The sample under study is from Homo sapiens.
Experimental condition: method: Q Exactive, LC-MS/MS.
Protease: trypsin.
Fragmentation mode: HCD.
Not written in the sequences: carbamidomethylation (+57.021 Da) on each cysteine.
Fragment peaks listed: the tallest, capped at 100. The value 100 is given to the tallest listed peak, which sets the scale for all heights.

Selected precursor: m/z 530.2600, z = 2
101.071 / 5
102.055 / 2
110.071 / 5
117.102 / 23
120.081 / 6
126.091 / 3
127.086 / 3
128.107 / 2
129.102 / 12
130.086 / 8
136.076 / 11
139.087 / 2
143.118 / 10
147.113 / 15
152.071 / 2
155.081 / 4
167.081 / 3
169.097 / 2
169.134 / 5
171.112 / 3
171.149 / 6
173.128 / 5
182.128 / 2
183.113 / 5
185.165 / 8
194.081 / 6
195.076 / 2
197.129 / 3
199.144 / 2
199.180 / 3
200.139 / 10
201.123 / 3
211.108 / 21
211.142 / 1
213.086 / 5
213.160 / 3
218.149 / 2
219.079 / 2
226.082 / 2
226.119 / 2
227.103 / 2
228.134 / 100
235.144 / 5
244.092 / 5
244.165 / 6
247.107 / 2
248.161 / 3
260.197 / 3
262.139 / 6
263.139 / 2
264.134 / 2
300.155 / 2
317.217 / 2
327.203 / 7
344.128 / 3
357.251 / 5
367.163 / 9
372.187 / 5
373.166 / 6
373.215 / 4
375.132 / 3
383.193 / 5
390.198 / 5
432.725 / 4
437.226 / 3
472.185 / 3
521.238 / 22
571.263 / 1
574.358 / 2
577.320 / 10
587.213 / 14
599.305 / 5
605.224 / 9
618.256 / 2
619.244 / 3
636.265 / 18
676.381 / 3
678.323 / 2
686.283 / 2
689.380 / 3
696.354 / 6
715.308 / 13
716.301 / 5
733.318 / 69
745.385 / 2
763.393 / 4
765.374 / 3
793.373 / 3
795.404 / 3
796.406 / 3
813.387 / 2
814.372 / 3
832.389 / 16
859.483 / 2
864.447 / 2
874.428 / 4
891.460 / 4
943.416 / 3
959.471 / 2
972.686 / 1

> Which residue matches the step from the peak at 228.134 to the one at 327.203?
The interval measures 99.069 and matches valine (V), residue mass 99.068.

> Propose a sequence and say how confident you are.
VQVPN(deam)MQDK (prob. 99%)

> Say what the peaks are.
{"b2": 228.134, "y6": 733.318, "y4": 521.238, "b2-NH3": 211.108, "y5": 636.265, "y7": 832.389, "y1": 147.113, "int PN(deam)MQD": 587.213, "y6-H2O": 715.308, "y1-H2O": 129.102, "a2": 200.139, "y6++": 367.163, "y1-NH3": 130.086, "b3": 327.203, "y2": 262.139, "Imm-Q": 101.071, "int VP-CO": 169.134, "int PN(deam)": 213.086, "y3": 390.198, "y3-H2O": 372.187, "int QD": 244.092, "int PN(deam)MQ": 472.185, "int N(deam)MQ": 375.132, "int PN(deam)M": 344.128, "y8-NH3": 943.416, "y7-H2O": 814.372, "y5-NH3": 619.244, "int VP": 197.129, "y5-H2O": 618.256}

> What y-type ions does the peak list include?
y1, y2, y3, y4, y5, y6 and y7.

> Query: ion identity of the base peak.
Identity of m/z 228.134: b2 - the first 2 residues (VQ), charge 1+.